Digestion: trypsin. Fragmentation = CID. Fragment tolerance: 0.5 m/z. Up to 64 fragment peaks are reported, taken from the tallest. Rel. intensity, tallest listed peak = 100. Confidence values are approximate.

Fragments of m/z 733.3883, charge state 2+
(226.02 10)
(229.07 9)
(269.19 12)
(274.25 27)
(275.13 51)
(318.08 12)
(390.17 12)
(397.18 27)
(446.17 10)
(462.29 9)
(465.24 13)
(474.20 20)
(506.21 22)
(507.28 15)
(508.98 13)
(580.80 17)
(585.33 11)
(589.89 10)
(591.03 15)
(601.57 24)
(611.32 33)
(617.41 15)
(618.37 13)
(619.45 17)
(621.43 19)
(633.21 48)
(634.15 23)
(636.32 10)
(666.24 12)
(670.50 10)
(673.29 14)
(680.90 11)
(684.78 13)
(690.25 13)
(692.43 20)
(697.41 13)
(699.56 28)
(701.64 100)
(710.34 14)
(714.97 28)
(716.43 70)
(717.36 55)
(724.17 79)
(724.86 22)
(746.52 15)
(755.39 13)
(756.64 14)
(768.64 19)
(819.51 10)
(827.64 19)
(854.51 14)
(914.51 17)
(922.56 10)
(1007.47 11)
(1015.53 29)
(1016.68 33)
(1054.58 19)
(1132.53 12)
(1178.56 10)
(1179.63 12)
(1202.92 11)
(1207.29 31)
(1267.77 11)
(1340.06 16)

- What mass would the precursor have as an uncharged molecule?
  It comes to 1464.762 Da, via (m/z − 1.00728) × 2.

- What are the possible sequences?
  - SLSYTM(+15.99)GVTLHLK - 99%

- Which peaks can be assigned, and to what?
  397.18 y3, 611.32 y5, 710.34 y6, 914.51 y8, 1015.53 y9, 1178.56 y10, 589.89 y10(2+), 633.21 y11(2+), 692.43 y6-H2O, 724.17 precursor-H2O(2+)

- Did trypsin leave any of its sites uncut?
  There are none.